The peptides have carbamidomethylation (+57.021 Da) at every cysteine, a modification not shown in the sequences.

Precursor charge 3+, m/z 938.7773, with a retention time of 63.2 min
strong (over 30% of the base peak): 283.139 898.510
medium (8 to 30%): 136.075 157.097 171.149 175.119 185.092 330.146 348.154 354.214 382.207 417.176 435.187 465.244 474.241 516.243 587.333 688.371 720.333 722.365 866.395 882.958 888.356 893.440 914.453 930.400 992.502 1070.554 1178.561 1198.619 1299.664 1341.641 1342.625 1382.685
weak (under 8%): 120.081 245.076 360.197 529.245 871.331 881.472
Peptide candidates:
1. GTDEEENLVPGQVM(+15.99)TQGDPITINANR: 0.90
Modifications: oxidation on M14
Molecular formula: C115H188N34O46S
Calculated mass: 2813.3138 Da
Share of listed intensity explained: 53%
Cleavages seen: 10 of 25
Source protein: urease (PHATRDRAFT_29702, B7G7W5)
Location: 170-195
Measured neutral mass: 2813.310 Da
Stretches of unproven order: G1-L8, P10-M14, G17-D18, P19-I20, T21-I22, A24-N25
Interpreted peaks: y1 (175.119) | int(DE) (245.076) | int(PGQ) (283.139) | y3 (360.197) | int(VPGQ) (382.207) | y4 (474.241) | int(PGQVM(+15.99)) (529.245) | y6 (688.371) | b8-NH3 (871.331) | b8 (888.356) | y8 (898.510) | y17++ (914.453) | y10 (1070.554) | y11 (1198.619) | y12 (1299.664)

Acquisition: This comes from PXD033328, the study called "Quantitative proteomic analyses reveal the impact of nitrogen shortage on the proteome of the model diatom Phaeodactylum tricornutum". Taxonomy: Phaeodactylum tricornutum. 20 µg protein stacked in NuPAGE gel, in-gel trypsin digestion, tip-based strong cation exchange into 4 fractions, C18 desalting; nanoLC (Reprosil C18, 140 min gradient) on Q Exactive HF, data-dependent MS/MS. Recorded for this sample: strain: Pt1 CCMP2561; material: cells; time: 7 days. The proteins were cleaved with trypsin. Which instrument and fragmentation? Q Exactive HF and HCD.